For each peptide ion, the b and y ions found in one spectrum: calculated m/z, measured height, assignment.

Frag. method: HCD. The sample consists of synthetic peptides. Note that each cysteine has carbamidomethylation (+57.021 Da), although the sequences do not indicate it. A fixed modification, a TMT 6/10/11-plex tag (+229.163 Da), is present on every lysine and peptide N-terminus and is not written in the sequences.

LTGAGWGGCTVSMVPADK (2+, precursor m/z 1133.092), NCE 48
(343.2543,81%) b1
(376.2757,100%) y1
(444.3019,50%) b2
(491.3027,14%) y2
(501.3234,65%) b3
(562.3398,11%) y3
(572.3605,59%) b4
(629.3820,80%) b5
(659.3926,54%) y4
(758.4610,5%) y5
(815.4613,21%) b6
(872.4828,18%) b7
(929.5042,15%) b8
(1089.5349,9%) b9
(1190.5825,6%) b10
(1289.6510,3%) b11
(1376.6830,3%) b12

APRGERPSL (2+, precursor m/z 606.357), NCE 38
(219.1339,4%) y2
(301.2073,55%) b1
(316.1867,28%) y3
(370.7163,8%) b5++
(448.7668,100%) b6++
(456.2565,26%) y8++
(472.2878,25%) y4
(497.2932,6%) b7++
(540.8092,32%) b8++
(554.3612,8%) b3
(658.3519,17%) y6
(740.4252,23%) b5
(896.5264,6%) b6
(911.5057,9%) y8

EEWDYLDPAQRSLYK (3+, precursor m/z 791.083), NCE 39
(359.2128,14%) b1
(376.2757,13%) y1
(448.2818,1%) y5++
(488.2554,15%) b2
(512.3110,2%) y6++
(539.3391,9%) y2
(596.3560,100%) y8++
(652.4232,3%) y3
(674.3347,3%) b3
(739.4551,7%) y4
(789.3616,20%) b4
(791.9432,3%) y11++
(952.4250,5%) b5
(1065.5090,2%) b6
(1180.5360,13%) b7
(1191.7047,2%) y8

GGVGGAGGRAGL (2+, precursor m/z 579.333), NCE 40
(132.1019,38%) y1
(189.1234,58%) y2
(260.1605,16%) y3
(287.1917,37%) b1
(344.2131,60%) b2
(443.2816,60%) b3
(449.7564,100%) b9++
(473.2831,5%) y5
(485.2750,10%) b10++
(500.3030,41%) b4
(513.7858,20%) b11++
(530.3045,13%) y6
(557.3245,88%) b5
(601.3416,13%) y7
(628.3616,91%) b6
(658.3631,17%) y8
(685.3831,50%) b7
(715.3846,60%) y9
(742.4045,46%) b8
(814.4530,12%) y10
(871.4744,24%) y11

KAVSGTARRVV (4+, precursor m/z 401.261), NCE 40
(118.0863,9%) y1
(294.2177,32%) b1++
(300.7007,4%) y5++
(329.7362,100%) b2++
(373.2558,13%) y3
(379.2704,68%) b3++
(410.5959,13%) b8+++
(422.7865,48%) b4++
(451.2972,46%) b5++
(462.6296,4%) b9+++
(472.7854,7%) y9++
(501.8210,11%) b6++
(508.3040,9%) y10++
(537.3396,9%) b7++
(615.3901,7%) b8++
(845.4952,5%) y8

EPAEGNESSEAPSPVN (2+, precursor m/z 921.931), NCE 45
(133.0608,18%) y1
(232.1292,28%) y2
(329.1819,61%) y3
(359.2128,100%) b1
(416.2140,12%) y4
(456.2656,20%) b2
(513.2667,6%) y5
(527.3027,34%) b3
(656.3453,42%) b4
(713.3668,23%) b5
(827.4097,24%) b6
(956.4523,15%) b7
(1043.4843,6%) b8
(1130.5164,5%) b9
(1259.5590,4%) b10

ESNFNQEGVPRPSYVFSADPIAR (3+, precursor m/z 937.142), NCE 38
(175.1190,14%) y1
(246.1561,2%) y2
(359.2128,8%) b1
(446.2448,3%) b2
(456.2929,100%) y4
(560.2878,5%) b3
(707.3562,3%) b4
(744.3757,2%) b11++
(788.4175,1%) y14++
(821.3991,3%) b5
(866.4625,2%) y16++
(876.4574,1%) y8
(917.9497,2%) b14++
(949.4577,2%) b6
(967.4839,2%) b15++
(1041.0181,1%) b16++
(1078.5002,3%) b7
(1084.5342,1%) b17++
(1135.5217,4%) b8
(1177.5662,17%) b19++
(1226.0925,1%) b20++
(1234.5901,3%) b9
(1322.6740,3%) y12

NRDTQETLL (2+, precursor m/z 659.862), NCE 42
(132.1019,11%) y1
(245.1860,18%) y2
(344.2131,9%) b1
(358.6981,10%) b4++
(422.7274,27%) b5++
(487.2487,100%) b6++
(500.3142,6%) b2
(537.7725,44%) b7++
(594.3145,8%) b8++
(615.3412,10%) b3
(716.3889,9%) b4
(844.4474,8%) b5
(973.4901,19%) b6
(975.5106,5%) y8
(1074.5377,4%) b7

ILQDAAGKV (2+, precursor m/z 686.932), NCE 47
(343.2543,100%) b1
(456.3383,28%) b2
(475.3441,10%) y2
(532.3656,18%) y3
(584.3969,11%) b3
(603.4027,12%) y4
(674.4398,14%) y5
(699.4238,41%) b4
(770.4610,9%) b5
(789.4668,5%) y6
(841.4981,5%) b6
(898.5195,2%) b7
(917.5254,3%) y7
(1030.6094,3%) y8

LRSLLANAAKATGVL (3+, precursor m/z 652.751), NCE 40
(132.1019,17%) y1
(231.1703,18%) y2
(250.1813,11%) b2++
(293.6974,17%) b3++
(343.2543,11%) b1
(350.2394,13%) b4++
(406.7814,27%) b5++
(442.3000,32%) b6++
(499.3214,100%) b7++
(534.8400,52%) b8++
(570.3585,70%) b9++
(586.3874,5%) b3
(699.4715,16%) b4
(748.9875,38%) b10++
(784.5060,22%) b11++
(812.5555,17%) b5
(817.5345,23%) y6
(835.0299,20%) b12++
(863.5406,38%) b13++
(883.5927,15%) b6
(888.5716,22%) y7
(959.6087,6%) y8
(997.6356,18%) b7
(1068.6727,11%) b8
(1073.6516,7%) y9
(1139.7098,23%) b9
(1144.6887,6%) y10

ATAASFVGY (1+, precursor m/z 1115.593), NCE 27
(301.2073,7%) b1
(402.2550,9%) b2
(473.2921,17%) b3
(544.3292,33%) b4
(631.3613,37%) b5
(778.4297,64%) b6
(815.3934,1%) y8
(877.4981,100%) b7
(934.5195,31%) b8

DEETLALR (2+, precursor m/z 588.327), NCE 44
(175.1190,100%) y1
(288.2030,9%) y2
(345.1971,32%) b1
(359.2401,9%) y3
(472.3242,6%) y4
(474.2397,25%) b2
(573.3719,10%) y5
(603.2823,39%) b3
(702.4145,5%) y6
(704.3300,44%) b4
(817.4141,14%) b5
(831.4570,11%) y7
(888.4512,6%) b6

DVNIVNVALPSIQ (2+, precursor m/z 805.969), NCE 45
(147.0764,44%) y1
(260.1605,19%) y2
(345.1971,29%) b1
(347.1925,2%) y3
(444.2656,24%) b2
(558.3085,100%) b3
(671.3926,78%) b4
(770.4610,32%) b5
(884.5039,44%) b6
(983.5723,7%) b7
(1054.6094,3%) b8

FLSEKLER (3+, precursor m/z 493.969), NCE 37
(175.1190,100%) y1
(377.2386,26%) b1
(387.7554,16%) y4++
(490.3227,21%) b2
(495.7927,16%) y6++
(532.3312,84%) b5++
(552.3347,26%) y7++
(577.3547,11%) b3
(588.8733,37%) b6++
(653.3946,74%) b7++
(706.3973,11%) b4